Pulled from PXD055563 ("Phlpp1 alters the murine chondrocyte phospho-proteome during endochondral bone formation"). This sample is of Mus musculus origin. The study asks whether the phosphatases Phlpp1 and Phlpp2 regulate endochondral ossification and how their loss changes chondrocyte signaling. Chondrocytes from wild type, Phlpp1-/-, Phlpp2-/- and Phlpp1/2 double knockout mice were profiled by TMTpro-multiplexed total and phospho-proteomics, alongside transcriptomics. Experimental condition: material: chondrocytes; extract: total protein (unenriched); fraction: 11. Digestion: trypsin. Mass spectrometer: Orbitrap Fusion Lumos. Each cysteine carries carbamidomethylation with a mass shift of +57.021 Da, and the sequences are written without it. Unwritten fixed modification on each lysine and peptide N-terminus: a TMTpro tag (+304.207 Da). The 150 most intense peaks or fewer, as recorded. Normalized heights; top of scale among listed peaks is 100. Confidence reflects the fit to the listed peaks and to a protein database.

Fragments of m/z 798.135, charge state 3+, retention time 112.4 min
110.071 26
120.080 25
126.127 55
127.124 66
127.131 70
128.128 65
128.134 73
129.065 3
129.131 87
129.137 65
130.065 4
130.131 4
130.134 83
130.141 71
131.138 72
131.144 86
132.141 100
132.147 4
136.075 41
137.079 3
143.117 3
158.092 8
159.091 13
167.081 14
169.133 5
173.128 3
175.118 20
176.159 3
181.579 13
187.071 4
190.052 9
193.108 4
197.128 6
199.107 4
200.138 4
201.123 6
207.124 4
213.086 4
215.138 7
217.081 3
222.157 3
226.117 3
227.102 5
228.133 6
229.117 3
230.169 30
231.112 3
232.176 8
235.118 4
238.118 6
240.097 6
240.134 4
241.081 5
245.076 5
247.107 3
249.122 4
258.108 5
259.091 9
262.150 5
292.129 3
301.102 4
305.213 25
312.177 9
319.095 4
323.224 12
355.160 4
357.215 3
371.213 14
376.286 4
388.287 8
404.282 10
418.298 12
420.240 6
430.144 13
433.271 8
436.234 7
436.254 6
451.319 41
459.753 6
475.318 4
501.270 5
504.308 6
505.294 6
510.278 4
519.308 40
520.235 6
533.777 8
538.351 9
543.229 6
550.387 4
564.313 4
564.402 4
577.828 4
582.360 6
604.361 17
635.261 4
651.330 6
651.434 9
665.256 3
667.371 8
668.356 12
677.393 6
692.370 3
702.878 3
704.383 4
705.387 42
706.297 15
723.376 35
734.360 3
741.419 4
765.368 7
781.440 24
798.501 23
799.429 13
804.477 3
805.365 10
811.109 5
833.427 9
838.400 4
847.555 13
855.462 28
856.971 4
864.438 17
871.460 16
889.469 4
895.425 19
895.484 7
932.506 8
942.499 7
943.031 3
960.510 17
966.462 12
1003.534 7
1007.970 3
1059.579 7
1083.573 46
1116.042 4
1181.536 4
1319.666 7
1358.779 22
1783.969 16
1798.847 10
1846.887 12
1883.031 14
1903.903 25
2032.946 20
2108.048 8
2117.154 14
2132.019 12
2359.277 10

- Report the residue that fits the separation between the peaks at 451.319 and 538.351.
  Observed 87.032, residue mass 87.032, matched to serine (S).

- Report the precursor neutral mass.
  Taking the proton mass 1.00728 off the m/z and then multiplying by 3 gives 2391.383 Da.

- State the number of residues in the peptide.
  The peptide has 16 residues.

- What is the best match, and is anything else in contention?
  AEYLHTWGGLLPVISK
How sure: 99%

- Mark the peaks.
  tag reporter = 132.141, tag reporter = 129.131, tag reporter = 131.144, tag reporter = 130.134, tag reporter = 128.134, tag reporter = 131.138, tag reporter = 130.141, tag reporter = 127.131, tag reporter = 127.124, tag reporter = 129.137, tag reporter = 128.128, tag reporter = 126.127, y1 = 451.319, imm. Y = 136.075, imm. H = 110.071, whole tag = 305.213, b4 = 781.440, y5 = 847.555, imm. W = 159.091, b3 = 668.356, y2 = 538.351, y3 = 651.434, b9 = 1319.666, b5(2+) = 459.753, b9-H2O(2+) = 651.330, b2 = 505.294, b6-H2O(2+) = 501.270, b6(2+) = 510.278, tag reporter = 132.147, tag reporter = 130.131, imm. Y+i = 137.079

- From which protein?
  Ectonucleotide pyrophosphatase/phosphodiesterase family member 1 (Enpp1, P06802), residues 204 to 219.

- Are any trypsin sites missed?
  It has none.

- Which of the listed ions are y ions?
  y1, y2, y3 and y5.

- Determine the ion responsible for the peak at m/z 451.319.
  The peak at m/z 451.319 is y1: the last residue (K), charge 1+.